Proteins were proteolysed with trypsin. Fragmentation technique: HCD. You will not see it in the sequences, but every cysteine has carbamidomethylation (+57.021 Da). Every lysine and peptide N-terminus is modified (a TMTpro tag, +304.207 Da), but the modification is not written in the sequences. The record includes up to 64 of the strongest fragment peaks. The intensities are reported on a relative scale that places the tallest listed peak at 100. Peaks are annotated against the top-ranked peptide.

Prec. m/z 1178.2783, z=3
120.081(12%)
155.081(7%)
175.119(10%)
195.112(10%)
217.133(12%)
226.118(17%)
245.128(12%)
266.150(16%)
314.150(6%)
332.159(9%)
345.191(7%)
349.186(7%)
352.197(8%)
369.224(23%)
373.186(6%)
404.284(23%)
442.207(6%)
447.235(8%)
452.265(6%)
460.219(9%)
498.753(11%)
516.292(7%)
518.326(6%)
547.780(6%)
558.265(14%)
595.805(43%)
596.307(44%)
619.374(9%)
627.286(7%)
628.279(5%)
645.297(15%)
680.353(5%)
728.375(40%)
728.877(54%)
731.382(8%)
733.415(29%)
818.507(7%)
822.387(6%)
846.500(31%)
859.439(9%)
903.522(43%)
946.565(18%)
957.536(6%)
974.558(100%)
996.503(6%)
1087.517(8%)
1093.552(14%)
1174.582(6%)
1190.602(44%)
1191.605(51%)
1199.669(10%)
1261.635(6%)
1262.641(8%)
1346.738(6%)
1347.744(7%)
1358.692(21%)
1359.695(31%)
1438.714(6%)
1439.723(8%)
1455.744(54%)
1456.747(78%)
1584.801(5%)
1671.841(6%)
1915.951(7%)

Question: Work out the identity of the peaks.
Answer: y1 +R 175.119, y3 +PP 369.224, y4 +F 516.292, y6 +NT 731.382, y7 +Q 859.439, y8 +H 996.503, y8(2+) 498.753, y9 +P 1093.552, y10 +P 1190.602, y10(2+) 595.805, y11 +A 1261.635, y12 +P 1358.692, y13 +P 1455.744, y13(2+) 728.375, b1 +V 404.284, b3 +GG 518.326, b4 +T 619.374, b5 +N 733.415, b6 +L 846.500, b7 +G 903.522, b8 +A 974.558, b11 +PGA 1199.669, b12 +F 1346.738, y3-NH3 352.197, y13-NH3 1438.714, b8-NH3 957.536, a6 818.507, a8 946.565, internal PG 155.081, internal PP 195.112, internal PF-CO 217.133, internal QP 226.118, internal PF 245.128, internal PPA 266.150, internal SPF-H2O 314.150, internal SPF 332.159, internal PGAF 373.186, internal QSPF 460.219, internal PGAFGQ 558.265, F immonium 120.081, y10(2+)+i 596.307, y13(2+)+i 728.877, y10+i 1191.605, y11+i 1262.641, b12+i 1347.744, y12+i 1359.695, y13-NH3+i 1439.723, y13+i 1456.747

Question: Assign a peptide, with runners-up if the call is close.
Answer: VGGTNLGAPGAFGQSPFSQPPAPPHQNTFPPR [0.99]

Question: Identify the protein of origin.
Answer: Far upstream element-binding protein 3 (FUBP3, Q96I24), residues 425 to 456.

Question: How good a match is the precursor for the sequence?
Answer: Expected m/z 1178.2730; deviation +4.5 ppm.